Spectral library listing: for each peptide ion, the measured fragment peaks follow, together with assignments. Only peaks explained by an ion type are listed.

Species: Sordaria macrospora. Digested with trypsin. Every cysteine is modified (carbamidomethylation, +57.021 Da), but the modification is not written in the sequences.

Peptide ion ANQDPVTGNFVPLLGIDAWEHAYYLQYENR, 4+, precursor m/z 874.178
* 289.16(6%) "y2"
* 324.23(4%) "internal PLL"
* 381.25(4%) "internal PLLG"
* 429.17(11%) "b4"
* 581.26(12%) "y4"
* 609.36(4%) "internal PLLGID"
* 616.30(8%) "internal PVTGNF"
* 625.29(8%) "b6"
* 709.32(8%) "y5"
* 726.34(6%) "b7"
* 822.40(18%) "y6"
* 880.38(12%) "b9-NH3"
* 897.41(14%) "b9"
* 985.47(21%) "y7"
* 1014.47(5%) "y16 2+"
* 1022.50(9%) "y26 3+"
* 1027.45(14%) "b10-NH3"
* 1044.47(24%) "b10"
* 1126.51(4%) "b11-NH3"
* 1127.53(10%) "y18 2+"
* 1143.53(16%) "b11"
* 1148.54(20%) "y8"
* 1219.59(15%) "y9"
* 1356.64(30%) "y10"
* 1485.68(6%) "y11"
* 1857.80(4%) "y14"
* 2140.99(33%) "y17"
* 2351.15(100%) "y19"
Match probability: 0.99